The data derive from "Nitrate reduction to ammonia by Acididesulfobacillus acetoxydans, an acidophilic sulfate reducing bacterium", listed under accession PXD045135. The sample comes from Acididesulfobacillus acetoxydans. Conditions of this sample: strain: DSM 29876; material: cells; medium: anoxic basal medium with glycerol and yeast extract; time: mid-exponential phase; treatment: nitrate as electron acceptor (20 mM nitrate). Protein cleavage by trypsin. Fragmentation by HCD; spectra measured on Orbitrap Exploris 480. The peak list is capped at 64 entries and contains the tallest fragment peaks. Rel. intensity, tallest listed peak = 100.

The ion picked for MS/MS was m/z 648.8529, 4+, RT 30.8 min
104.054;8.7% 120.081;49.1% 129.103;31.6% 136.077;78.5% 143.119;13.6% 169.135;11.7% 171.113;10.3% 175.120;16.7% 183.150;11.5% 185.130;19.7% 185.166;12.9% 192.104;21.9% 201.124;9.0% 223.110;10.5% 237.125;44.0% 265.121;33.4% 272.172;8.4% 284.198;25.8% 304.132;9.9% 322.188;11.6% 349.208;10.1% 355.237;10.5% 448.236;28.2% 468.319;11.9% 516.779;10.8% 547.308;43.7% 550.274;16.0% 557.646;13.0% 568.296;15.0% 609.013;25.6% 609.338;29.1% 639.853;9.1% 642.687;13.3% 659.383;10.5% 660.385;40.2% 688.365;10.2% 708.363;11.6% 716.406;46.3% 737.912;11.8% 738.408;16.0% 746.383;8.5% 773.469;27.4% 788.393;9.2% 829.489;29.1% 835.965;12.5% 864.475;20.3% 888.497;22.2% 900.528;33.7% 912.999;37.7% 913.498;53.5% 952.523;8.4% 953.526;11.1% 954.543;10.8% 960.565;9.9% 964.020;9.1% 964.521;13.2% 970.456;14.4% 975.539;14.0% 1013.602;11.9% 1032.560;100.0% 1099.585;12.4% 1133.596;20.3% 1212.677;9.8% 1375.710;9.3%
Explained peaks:
120.081 → F immonium
129.103 → y1-H2O
136.077 → Y immonium
143.119 → a2
171.113 → b2
349.208 → y3
550.274 → b5-H2O
557.646 → y15+++
609.013 → y17+++
642.687 → y18+++
688.365 → y12++
737.912 → y13++
738.408 → y13++ iso1
835.965 → y15++
864.475 → y16++
912.999 → y17++
913.498 → y17++ iso1
1099.585 → y10
1212.677 → y11
1375.710 → y12
ID: VASYFVTPGPVVYIVDKDGHVTTK (highly likely)
Monoisotopic mass: 2591.3635 Da; Cleavages seen: 10 of 23; Species: Acididesulfobacillus acetoxydans; Order taken from the database: V1-A2, S3-V6, P10-V11, V15-V21, T22-K24
Likely co-fragmented peptide: YTGSDLLVAMAR (2+), giving y1 175.120, b2 265.121, y4 448.236, y5 547.308, y8 888.497, y9 975.539, y10 1032.560